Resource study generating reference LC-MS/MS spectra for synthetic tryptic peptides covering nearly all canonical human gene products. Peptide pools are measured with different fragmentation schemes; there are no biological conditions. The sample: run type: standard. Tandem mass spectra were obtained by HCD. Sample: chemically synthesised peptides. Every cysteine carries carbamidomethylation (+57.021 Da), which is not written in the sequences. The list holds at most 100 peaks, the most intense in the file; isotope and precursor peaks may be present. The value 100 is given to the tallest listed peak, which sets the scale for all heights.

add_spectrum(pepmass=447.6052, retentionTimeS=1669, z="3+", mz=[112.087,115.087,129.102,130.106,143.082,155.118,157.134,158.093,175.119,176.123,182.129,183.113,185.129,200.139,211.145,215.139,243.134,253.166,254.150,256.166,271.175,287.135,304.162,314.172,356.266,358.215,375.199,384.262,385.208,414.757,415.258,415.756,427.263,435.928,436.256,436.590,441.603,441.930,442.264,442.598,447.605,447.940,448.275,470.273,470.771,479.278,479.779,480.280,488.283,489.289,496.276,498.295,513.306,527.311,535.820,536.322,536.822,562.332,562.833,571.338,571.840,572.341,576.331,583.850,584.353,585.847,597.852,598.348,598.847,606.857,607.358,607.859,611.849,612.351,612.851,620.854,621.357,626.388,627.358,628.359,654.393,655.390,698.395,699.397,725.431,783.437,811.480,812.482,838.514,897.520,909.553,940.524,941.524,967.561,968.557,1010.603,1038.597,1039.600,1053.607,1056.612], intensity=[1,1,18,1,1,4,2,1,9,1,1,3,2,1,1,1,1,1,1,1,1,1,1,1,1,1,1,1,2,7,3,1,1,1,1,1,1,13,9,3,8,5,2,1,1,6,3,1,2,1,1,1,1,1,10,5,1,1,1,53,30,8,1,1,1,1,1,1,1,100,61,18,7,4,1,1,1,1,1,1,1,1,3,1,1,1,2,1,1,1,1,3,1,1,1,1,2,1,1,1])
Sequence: KAAIEIARLAER
Posterior probability: 99%
Also possible: none found
Modifications: none
Theoretical neutral mass: 1339.7936 Da
Mass error: +0.1 ppm
Backbone bonds with an ion: 10 of 11
Measured neutral mass: 1339.794 Da
Residues whose order the peaks leave open: A7-R8
Ions assigned:
imm(R-NH3): 112.087
int AA-CO: 115.087
int AA: 143.082
int AI-CO: 157.134
y1-NH3: 158.093
y1: 175.119
y1 isotope: 176.123
b2-H2O: 182.129
b2-NH3: 183.113
int AI: 185.129
b2: 200.139
int IE-CO: 215.139
int IE: 243.134
b3-H2O: 253.166
b3-NH3: 254.150
int AAI: 256.166
b3: 271.175
y2-NH3: 287.135
y2: 304.162
int AIE: 314.172
a4: 356.266
y6++: 358.215
y3: 375.199
b4: 384.262
int AAIE: 385.208
y7++: 414.757
y7++ isotope: 415.258
y7++ 2nd isotope: 415.756
b8++: 427.263
prec-H2O+++: 441.603
prec-NH3+++: 441.930
prec-NH3+++ isotope: 442.264
prec-NH3+++ 2nd isotope: 442.598
prec+++: 447.605
prec+++ isotope: 447.940
prec+++ 2nd isotope: 448.275
y4-H2O: 470.273
y8++: 479.278
y8++ isotope: 479.779
y8++ 2nd isotope: 480.280
y4: 488.283
y4 isotope: 489.289
b5-NH3: 496.276
b5: 513.306
y9-NH3++: 527.311
y9++: 535.820
y9++ isotope: 536.322
y9++ 2nd isotope: 536.822
y10-H2O++: 562.332
y10-H2O++ isotope: 562.833
y10++: 571.338
y10++ isotope: 571.840
y10++ 2nd isotope: 572.341
b11++: 583.850
b11++ isotope: 584.353
y11-H2O++: 597.852
y11++: 606.857
y11++ isotope: 607.358
y11++ 2nd isotope: 607.859
b6: 626.388
y5-NH3: 627.358
y5-NH3 isotope: 628.359
y6-NH3: 698.395
y6-NH3 isotope: 699.397
y7-NH3: 811.480
y7-NH3 isotope: 812.482
y8-NH3: 940.524
y8-NH3 isotope: 941.524
y9-NH3: 1053.607